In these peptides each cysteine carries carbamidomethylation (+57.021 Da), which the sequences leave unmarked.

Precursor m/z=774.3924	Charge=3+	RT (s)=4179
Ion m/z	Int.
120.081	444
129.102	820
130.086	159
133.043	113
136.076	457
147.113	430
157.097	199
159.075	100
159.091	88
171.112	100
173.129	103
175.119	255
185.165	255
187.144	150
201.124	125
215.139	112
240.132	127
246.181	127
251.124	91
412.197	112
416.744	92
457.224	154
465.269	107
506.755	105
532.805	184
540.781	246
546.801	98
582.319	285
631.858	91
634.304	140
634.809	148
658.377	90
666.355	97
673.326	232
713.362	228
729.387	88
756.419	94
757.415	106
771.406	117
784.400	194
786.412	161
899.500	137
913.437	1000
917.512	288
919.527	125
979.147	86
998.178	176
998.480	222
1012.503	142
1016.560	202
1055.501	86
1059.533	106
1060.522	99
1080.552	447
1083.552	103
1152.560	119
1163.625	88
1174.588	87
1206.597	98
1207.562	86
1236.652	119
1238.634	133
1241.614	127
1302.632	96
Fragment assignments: 913.437 [b9]; 129.102 [y1-18]; 136.076 [Imm-Y]; 1080.552 [y8]; 147.113 [y1]; 540.781 [y8(2+)]; 713.362 [b7]; 1016.560 [y8-64]; 784.400 [b8]; 130.086 [y1-17]; 457.224 [b9(2+)]; 1012.503 [b10]; 1238.634 [y10]; 1241.614 [b13]; 1152.560 [b12-18]; 412.197 [PWQ internal]; 506.755 [b10(2+)]; 1083.552 [b11]; 159.091 [Imm-W]
Hits:
1. RIVGGDDAEVASAPWQVM[Oxidation]LYK (90%)
Mods: oxidation on M18
Molecular formula: C103H161N27O32S
Calculated mass: 2320.1522 Da
Explained intensity: 45%
Bonds covered: 7 of 20
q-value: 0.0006
Measured neutral mass: 2320.155 Da
Stretches of unproven order: R1-D7, S12-A13, P14-Y20

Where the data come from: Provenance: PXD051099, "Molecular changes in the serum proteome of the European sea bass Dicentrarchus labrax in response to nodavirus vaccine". The sample was taken from Dicentrarchus labrax. The sample: material: blood serum. Cleavage enzyme: trypsin. Spectra from Orbitrap Exploris 480.